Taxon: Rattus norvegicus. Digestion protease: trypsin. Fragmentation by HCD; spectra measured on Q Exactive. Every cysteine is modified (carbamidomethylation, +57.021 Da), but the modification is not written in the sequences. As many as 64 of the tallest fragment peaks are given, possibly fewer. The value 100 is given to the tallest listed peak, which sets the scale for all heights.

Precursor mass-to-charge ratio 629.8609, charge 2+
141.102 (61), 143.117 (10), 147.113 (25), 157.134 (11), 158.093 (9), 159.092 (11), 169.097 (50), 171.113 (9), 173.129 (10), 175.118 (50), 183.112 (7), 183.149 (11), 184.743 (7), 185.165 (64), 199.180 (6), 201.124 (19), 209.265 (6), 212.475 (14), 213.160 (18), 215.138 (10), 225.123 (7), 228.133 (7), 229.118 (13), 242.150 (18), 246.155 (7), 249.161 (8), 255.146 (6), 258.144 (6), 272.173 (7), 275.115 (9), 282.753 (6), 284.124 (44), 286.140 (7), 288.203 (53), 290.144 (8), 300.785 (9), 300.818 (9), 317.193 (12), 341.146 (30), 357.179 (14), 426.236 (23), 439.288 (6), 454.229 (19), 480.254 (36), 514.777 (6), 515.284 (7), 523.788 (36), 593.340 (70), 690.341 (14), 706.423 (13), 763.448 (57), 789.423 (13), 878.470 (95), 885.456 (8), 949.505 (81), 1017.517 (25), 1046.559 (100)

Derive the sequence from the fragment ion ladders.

With a charge of 2+, the precursor at m/z 629.8609 amounts to 1257.707 Da as a neutral molecule.

y series, read from the C-terminus, starting from water plus a proton (19.018):
y1 175.118: +156.100 = R
y2 246.155: +71.037 = A
y3 317.193: +71.038 = A
y4 480.254: +163.061 = Y
y5 593.340: +113.086 = L/I
y6 706.423: +113.083 = L/I
y7 763.448: +57.025 = G
y8 878.470: +115.022 = D
y9 949.505: +71.035 = A
y10 1046.559: +97.054 = P
Step from the last y ion to MH+: 212.16 = a gap, perhaps L/I + V

Combined: [212.16]PADGLLYAAR. These steps give only the mass of each gap. Read L as L or I.

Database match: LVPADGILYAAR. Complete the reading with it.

Gap 212.16 -> LV (212.152)
Whole peptide: calculated 1257.708 Da, measured 1257.707.

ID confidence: high, 99%
Ions assigned: y1+ = 175.118 | y2+ = 246.155 | y3+ = 317.193 | y4+ = 480.254 | y5+ = 593.340 | y6+ = 706.423 | y7+ = 763.448 | y8+ = 878.470 | y9+ = 949.505 | y10+ = 1046.559 | y10++ = 523.788 | b2+ = 213.160 | y1-NH3+ = 158.093 | y10-H2O++ = 514.777 | a2+ = 185.165 | int PA-CO = 141.102 | int GI-CO = 143.117 | int PA = 169.097 | int GI = 171.113 | int PAD = 284.124 | int DGI = 286.140 | int PADG = 341.146 | int ADGI = 357.179 | int PADGI = 454.229